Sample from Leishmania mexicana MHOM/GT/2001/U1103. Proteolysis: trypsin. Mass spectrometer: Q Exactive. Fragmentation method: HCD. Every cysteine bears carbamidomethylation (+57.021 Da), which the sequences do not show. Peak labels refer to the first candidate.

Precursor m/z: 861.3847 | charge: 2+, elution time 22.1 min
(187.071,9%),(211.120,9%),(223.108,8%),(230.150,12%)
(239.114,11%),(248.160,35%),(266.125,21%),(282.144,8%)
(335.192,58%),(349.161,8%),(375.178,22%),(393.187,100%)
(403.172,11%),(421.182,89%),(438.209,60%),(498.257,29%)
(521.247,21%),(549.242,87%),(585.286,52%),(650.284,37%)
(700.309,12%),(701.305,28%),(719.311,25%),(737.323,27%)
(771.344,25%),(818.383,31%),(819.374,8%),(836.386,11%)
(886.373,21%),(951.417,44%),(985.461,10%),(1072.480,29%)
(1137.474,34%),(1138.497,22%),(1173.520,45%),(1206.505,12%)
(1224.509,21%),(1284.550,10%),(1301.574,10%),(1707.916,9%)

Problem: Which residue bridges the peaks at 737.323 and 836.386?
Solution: With a residue mass of 99.068, valine (V) matches the gap of 99.063.

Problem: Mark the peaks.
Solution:
m/z 248.16: y2 +TK
m/z 335.19: y3 +S
m/z 498.26: y4 +Y
m/z 585.29: y5 +S
m/z 700.31: y6 +D
m/z 771.34: y7 +A
m/z 886.37: y8 +D
m/z 985.46: y9 +V
m/z 1072.48: y10 +S
m/z 1173.52: y11 +T
m/z 1301.57: y12 +Q
m/z 421.18: b4
m/z 549.24: b5 +Q
m/z 650.28: b6 +T
m/z 737.32: b7 +S
m/z 836.39: b8 +V
m/z 951.42: b9 +D
m/z 1137.47: b11 +AD
m/z 1224.51: b12 +S
m/z 230.15: y2-H2O
m/z 1284.55: y12-NH3
m/z 403.17: b4-H2O
m/z 719.31: b7-H2O
m/z 818.38: b8-H2O
m/z 819.37: b8-NH3
m/z 1206.51: b12-H2O
m/z 393.19: a4
m/z 521.25: a5
m/z 187.07: internal DA
m/z 211.12: internal TH-CO
m/z 239.11: internal TH
m/z 266.13: internal HQ
m/z 438.21: internal ATHQ

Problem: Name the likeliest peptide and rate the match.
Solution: (-17.03)-QATHQTSVDADSYSTK [high, 99%]

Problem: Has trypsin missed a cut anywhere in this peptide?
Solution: Missed cleavages: none.

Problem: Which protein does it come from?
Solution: Uncharacterized protein (LMXM_04_0690, E9AK52), residues 127 to 142.

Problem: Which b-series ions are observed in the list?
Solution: b4, b5, b6, b7, b8, b9, b11 and b12.